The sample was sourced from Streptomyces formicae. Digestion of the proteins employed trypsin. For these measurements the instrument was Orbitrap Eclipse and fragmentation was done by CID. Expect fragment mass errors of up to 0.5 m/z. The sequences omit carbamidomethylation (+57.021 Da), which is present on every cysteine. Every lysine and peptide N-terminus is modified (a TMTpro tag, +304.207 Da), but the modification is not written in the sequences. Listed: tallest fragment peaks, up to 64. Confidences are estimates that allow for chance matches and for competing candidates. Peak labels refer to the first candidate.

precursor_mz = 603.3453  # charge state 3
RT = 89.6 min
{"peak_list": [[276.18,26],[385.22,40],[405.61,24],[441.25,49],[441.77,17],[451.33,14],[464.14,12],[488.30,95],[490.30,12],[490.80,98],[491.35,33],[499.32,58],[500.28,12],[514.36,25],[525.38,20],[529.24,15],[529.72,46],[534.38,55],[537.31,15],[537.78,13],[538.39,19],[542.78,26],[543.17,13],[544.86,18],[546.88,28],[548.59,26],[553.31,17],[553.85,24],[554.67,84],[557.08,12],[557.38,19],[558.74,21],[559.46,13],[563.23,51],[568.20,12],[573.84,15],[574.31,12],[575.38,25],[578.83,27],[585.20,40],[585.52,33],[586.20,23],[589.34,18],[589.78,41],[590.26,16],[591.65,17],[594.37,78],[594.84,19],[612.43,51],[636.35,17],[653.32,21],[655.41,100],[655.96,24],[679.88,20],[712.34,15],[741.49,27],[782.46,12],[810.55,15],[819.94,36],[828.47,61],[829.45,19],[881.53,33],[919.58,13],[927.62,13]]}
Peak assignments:
m/z 385.22: y3
m/z 499.32: y4
m/z 612.43: y5
m/z 741.49: y6
m/z 828.47: y7
m/z 927.62: y8
m/z 810.55: b5
m/z 881.53: b6
m/z 490.80: b7(2+)
m/z 534.38: b8(2+)
m/z 655.41: b10(2+)
m/z 712.34: b11(2+)
m/z 594.37: y5-H2O
m/z 636.35: b3-H2O
m/z 782.46: a5
m/z 500.28: y4 13C
m/z 829.45: y7 13C
First choice: TTFVGAVSEINPLR
Assignment confidence: near certain
Not ruled out: nothing close
Chemical formula: C75[13C]7H135N19[15N]2O24
Calculated monoisotopic mass: 1807.0164 Da
Bonds covered: 7 of 13
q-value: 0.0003